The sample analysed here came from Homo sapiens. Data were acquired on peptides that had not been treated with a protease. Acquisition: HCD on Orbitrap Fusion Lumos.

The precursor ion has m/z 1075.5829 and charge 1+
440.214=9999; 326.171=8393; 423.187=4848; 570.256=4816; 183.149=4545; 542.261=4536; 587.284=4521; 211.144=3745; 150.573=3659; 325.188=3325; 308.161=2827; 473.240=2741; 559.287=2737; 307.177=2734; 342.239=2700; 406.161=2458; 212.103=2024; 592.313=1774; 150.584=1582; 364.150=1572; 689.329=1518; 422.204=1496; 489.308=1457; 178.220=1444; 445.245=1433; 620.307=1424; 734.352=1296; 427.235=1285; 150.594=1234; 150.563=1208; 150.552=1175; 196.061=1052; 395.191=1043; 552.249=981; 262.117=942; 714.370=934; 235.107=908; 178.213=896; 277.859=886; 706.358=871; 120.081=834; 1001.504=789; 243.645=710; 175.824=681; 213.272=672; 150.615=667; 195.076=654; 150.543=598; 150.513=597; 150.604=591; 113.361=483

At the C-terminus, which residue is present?
L/I, leucine or isoleucine.

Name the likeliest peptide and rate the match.
NPLDFFPIL
Conf.: 0.99
Other possibilities: none close

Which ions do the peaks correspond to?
{"imm. F": 120.081, "b2": 212.103, "b3": 325.188, "internal PLD": 326.171, "y3": 342.239, "b4-H2O": 422.204, "b4-NH3": 423.187, "b4": 440.214, "internal PLDF": 473.240, "y4": 489.308, "a5": 559.287, "b5-NH3": 570.256, "b5": 587.284, "internal PLDFF": 620.307, "a6": 706.358, "b6": 734.352}